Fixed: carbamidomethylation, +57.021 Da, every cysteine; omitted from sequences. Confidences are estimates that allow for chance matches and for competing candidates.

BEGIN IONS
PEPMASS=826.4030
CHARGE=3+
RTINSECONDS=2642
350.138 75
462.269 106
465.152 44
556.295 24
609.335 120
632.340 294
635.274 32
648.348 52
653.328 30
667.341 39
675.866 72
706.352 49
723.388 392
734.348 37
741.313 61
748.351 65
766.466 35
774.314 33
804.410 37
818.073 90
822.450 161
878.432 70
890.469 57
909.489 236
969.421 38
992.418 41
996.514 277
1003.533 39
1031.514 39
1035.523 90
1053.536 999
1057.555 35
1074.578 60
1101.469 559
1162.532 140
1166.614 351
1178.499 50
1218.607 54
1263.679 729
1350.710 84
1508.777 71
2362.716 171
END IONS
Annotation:
- y4, 462.269
- y5 +F, 609.335
- y6 +N, 723.388
- y7 +V, 822.450
- y8 +S, 909.489
- y9 +S, 996.514
- y10 +G, 1053.536
- y11 +L, 1166.614
- y12 +P, 1263.679
- y12^2, 632.340
- y13 +S, 1350.710
- y13^2, 675.866
- y15 +GT, 1508.777
- b6, 741.313
- b8 +EV, 969.421
- y6-NH3, 706.352
- y10-H2O, 1035.523
- y13-NH3^2, 667.341
- internal DSF, 350.138
Top hit: YDSFDIEVGTSPLGSSVNFSSLR, 0.99
Chemical formula: C109H165N27O39 | Calculated monoisotopic mass: 2476.1758 Da | Matched intensity: 70% | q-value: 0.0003 | Observed mass: 2476.187 Da

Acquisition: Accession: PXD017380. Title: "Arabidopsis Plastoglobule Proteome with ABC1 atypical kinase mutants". Origin (species): Arabidopsis thaliana. The sample: strain: Col-0; time: 2.5 weeks growth; medium: soil, 16 hour photoperiod. Protein digestion was performed with trypsin. Data were collected on Q Exactive.